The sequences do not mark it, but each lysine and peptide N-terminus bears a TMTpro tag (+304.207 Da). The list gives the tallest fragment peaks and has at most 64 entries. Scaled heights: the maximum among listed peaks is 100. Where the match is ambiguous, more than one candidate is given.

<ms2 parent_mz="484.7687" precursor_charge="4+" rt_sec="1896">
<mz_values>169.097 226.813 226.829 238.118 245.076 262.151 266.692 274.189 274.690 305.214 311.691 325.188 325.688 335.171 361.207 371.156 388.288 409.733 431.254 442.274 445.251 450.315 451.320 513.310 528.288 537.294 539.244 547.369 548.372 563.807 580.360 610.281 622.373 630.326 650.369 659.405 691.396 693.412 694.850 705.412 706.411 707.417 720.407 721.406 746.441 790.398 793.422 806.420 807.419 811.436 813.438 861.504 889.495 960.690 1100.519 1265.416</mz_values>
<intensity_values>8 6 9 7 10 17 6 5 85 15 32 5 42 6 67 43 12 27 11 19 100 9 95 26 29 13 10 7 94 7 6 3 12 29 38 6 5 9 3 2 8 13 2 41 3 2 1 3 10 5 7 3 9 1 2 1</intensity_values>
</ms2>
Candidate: HAHAPAPSADEPK [near certain, 99%]
PTMs: only the fixed ones | Theoretical neutral mass: 1935.0460 Da | Bond coverage: 10 of 12 | From protein: histidine kinase (cheA, Q6MHS1) | Residues: 127-139 | Species: Bdellovibrio bacteriovorus | Observed mass: 1935.046 Da | Stretches of unproven order: P7-S8, A9-D10
Matched peaks:
m/z 169.10: int. AP
m/z 245.08: int. DE
m/z 274.69: y2^2
m/z 305.21: cleaved tag
m/z 325.69: b3^2
m/z 361.21: b4^2
m/z 371.16: int. PSAD
m/z 409.73: b5^2
m/z 442.27: b1
m/z 445.25: b6^2
m/z 451.32: y1
m/z 513.31: b2
m/z 528.29: b8-18^2
m/z 537.29: b8^2
m/z 539.24: int. PAPSAD
m/z 548.37: y2
m/z 563.81: b9-18^2
m/z 622.37: a3
m/z 630.33: b10^2
m/z 650.37: b3
m/z 659.41: y3-18
m/z 693.41: a4
m/z 694.85: b11^2
m/z 721.41: b4
m/z 861.50: a6
m/z 889.50: b6

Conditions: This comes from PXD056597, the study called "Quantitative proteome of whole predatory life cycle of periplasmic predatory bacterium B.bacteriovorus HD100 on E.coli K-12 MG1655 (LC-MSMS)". This one is from Bdellovibrio bacteriovorus HD100. Sample conditions: strain: HD100 and K-12 MG1655; material: cell pellet; genotype: wild type; medium: Ca/HEPES buffer. Protease: trypsin. MS instrument: Orbitrap Fusion Lumos.